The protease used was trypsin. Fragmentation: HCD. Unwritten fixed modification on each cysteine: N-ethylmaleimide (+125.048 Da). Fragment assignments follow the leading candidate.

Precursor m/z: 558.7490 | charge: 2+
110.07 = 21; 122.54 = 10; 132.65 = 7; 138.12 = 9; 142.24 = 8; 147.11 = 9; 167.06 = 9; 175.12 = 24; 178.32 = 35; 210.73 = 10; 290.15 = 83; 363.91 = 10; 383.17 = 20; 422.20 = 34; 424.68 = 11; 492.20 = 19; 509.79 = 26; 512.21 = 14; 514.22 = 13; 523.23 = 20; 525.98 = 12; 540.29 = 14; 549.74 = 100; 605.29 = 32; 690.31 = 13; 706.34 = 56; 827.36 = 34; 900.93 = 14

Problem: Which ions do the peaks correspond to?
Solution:
- parent-H2O^2, 549.74
- y2, 290.15
- y6, 706.34
- y7^2, 422.20
- b8, 827.36
- y5, 605.29
- y1, 175.12
- H immonium, 110.07
- y9^2, 523.23
- y4, 492.20
- b5, 512.21
- y9-H2O^2, 514.22

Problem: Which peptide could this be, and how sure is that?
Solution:
1) ASDHTLSDDR - high

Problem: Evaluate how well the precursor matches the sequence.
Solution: The mass error is -0.8 ppm, as the calculated m/z is 558.7494.

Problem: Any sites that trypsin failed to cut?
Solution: No, none.

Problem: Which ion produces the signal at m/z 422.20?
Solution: The signal at m/z 422.20 is annotated y7^2: the last 7 residues (HTLSDDR), charge 2+.